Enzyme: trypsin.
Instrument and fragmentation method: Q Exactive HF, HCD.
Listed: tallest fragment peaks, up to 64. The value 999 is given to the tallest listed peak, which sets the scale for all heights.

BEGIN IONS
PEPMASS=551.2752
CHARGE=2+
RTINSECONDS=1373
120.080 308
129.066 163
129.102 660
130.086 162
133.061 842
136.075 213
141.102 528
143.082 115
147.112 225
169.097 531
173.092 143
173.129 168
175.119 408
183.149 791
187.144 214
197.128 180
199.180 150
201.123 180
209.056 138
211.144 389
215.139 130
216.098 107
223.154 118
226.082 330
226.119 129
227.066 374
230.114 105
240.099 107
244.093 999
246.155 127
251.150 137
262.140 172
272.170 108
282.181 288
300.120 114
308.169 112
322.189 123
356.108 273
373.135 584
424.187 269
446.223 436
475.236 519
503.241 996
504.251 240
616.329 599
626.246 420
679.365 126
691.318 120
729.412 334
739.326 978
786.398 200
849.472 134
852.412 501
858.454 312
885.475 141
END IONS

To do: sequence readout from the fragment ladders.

The precursor sits at m/z 551.2752 with charge 2+, so the neutral mass is 1100.536 Da.

For the y series, read from the C-terminus and start from water plus a proton (19.018):
y1 147.112: +128.094 = K
y2 262.140: +115.028 = D
y4 446.223: +184.083 = possibly P + S
y5 503.241: +57.018 = G
y6 616.329: +113.088 = L/I
y7 729.412: +113.083 = L/I
y8 858.454: +129.042 = E
Spacing between the final y ion and MH+: 243.09 = possibly D + Q, or E + N, or G + W

The b ladder begins at 1.007 (a proton) and is read from the N-terminus:
b2 244.093: +243.086 = possibly D + Q, or E + N, or G + W
b3 373.135: +129.042 = E

The steps fix {243.086}ELLG{184.083}DK, where a mass stands for residues that they leave open. Read L as L or I.

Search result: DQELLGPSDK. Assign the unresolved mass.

243.086: DQ, 243.086 by calculation
184.083: PS, 184.085 by calculation
Its calculated mass is 1100.535 Da, and the precursor gives 1100.536.

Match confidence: high, 99%
Annotated peaks: 129.102 = y1-H2O, 130.086 = y1-NH3, 147.112 = y1, 216.098 = a2, 226.082 = b2-H2O, 227.066 = b2-NH3, 244.093 = b2, 262.140 = y2, 300.120 = int PSD, 356.108 = b3-NH3, 373.135 = b3, 446.223 = y4, 503.241 = y5, 616.329 = y6, 729.412 = y7, 858.454 = y8